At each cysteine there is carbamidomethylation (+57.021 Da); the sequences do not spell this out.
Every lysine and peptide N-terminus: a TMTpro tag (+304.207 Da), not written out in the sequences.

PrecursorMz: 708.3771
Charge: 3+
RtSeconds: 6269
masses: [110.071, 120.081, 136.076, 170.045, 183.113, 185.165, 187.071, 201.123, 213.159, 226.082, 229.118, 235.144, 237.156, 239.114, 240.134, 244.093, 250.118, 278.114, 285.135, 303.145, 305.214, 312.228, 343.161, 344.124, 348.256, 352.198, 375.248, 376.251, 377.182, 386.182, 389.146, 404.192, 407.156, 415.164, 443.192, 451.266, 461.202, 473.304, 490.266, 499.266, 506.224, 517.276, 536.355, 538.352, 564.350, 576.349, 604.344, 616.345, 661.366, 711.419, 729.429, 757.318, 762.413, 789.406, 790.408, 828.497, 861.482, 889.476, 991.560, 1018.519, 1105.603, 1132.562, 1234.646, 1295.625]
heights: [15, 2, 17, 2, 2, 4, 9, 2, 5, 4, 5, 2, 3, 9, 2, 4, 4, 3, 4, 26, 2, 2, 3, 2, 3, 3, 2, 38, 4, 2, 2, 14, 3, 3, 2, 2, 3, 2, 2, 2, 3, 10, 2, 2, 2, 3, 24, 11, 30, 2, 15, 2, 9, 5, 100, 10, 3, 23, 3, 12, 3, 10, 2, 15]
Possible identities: {"APMGEVENYVIVLTHF": 0.99}
Backbone bonds with an ion: 14 of 15 | Source protein: Tenascin-R (Tnr, Q05546) | Organism: Rattus norvegicus | Cleavage: one end was not made by the enzyme
Identified fragments: 790.41 [b5], 376.25 [b1], 661.37 [b4], 303.15 [y2], 604.34 [b3], 889.48 [b6], 136.08 [imm(Y)], 729.43 [y6], 1295.63 [b9], 110.07 [imm(H)], 404.19 [y3], 1018.52 [b7], 616.35 [y5], 517.28 [y4], 828.50 [y7], 1132.56 [b8], 762.41 [a5], 187.07 [internal GE], 239.11 [internal TH], 229.12 [internal EV], 213.16 [internal VI], 250.12 [internal NY-28], 377.18 [internal NYV], 226.08 [internal EN-18], 244.09 [internal EN], 285.14 [y2-18], 185.17 [internal VI-28], 348.26 [a1], 576.35 [a3], 278.11 [internal NY], 861.48 [a6], 991.56 [y8], 1105.60 [y9], 407.16 [internal ENY], 343.16 [internal VEN], 352.20 [internal LTH], 415.16 [internal PMGE], 506.22 [internal VENY], 201.12 [internal EV-28], 312.23 [internal VIV], 473.30 [b2], 1234.65 [y10], 490.27 [internal NYVI], 120.08 [imm(F)], 305.21 [intact tag], 499.27 [y4-18], 711.42 [y6-18], 451.27 [internal VLTH], 386.18 [y3-18], 389.15 [internal ENY-18]

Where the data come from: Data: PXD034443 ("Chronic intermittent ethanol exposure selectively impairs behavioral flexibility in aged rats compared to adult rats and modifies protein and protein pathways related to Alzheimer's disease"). The sample is from Rattus norvegicus. Experimental condition: material: hippocampus; time: aged (70 weeks old at start); tmt mix: ethanol gavage and water gavage rats; fraction: 17. enzyme=trypsin. The instrument in this experiment was Q Exactive HF.